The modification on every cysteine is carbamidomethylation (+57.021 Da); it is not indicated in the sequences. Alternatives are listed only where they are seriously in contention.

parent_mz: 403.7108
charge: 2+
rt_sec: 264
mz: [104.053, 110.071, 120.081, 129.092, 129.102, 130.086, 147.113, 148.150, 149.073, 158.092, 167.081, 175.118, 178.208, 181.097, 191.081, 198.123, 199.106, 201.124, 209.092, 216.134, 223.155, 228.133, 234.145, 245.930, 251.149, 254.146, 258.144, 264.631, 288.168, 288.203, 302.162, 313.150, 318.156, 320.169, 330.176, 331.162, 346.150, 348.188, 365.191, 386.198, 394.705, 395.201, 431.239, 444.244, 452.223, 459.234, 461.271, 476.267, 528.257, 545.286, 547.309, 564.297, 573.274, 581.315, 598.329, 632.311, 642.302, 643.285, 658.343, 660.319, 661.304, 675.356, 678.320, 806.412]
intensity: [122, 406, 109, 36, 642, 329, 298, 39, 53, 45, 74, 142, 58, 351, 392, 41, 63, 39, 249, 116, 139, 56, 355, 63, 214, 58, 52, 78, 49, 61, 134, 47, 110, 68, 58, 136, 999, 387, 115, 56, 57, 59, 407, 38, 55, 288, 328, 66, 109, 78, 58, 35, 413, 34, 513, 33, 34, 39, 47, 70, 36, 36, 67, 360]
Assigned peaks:
| m/z | ion |
|---|---|
| 110.071 | immonium H |
| 129.102 | y1-18 |
| 130.086 | y1-17 |
| 147.113 | y1 |
| 181.097 | a2 |
| 191.081 | b2-18 |
| 209.092 | b2 |
| 216.134 | y2-18 |
| 223.155 | internal HL-28 |
| 228.133 | internal LN |
| 234.145 | y2 |
| 251.149 | internal HL |
| 318.156 | a3 |
| 330.176 | y3-18 |
| 331.162 | y3-17 |
| 346.150 | b3 |
| 348.188 | y3 |
| 365.191 | internal HLN |
| 394.705 | precursor-18^2 |
| 395.201 | precursor-17^2 |
| 431.239 | a4 |
| 444.244 | y4-17 |
| 452.223 | internal HLNS |
| 459.234 | b4 |
| 461.271 | y4 |
| 545.286 | a5 |
| 573.274 | b5 |
| 598.329 | y5 |
| 642.302 | b6-18 |
| 643.285 | b6-17 |
| 806.412 | precursor |
Peptide: [Gln->pyro-Glu]-QPHLNSK (99%)
Calculated mass: 805.4083 Da | Precursor error: -1.5 ppm | Backbone bonds with an ion: 5 of 6 | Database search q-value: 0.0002 | Precursor neutral mass: 805.407 Da | Order not shown by the fragments: Q1-P2

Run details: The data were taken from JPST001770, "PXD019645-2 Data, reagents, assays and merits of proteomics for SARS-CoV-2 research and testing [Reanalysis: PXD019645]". The sample was digested using trypsin. For these measurements the instrument was Orbitrap Fusion Lumos.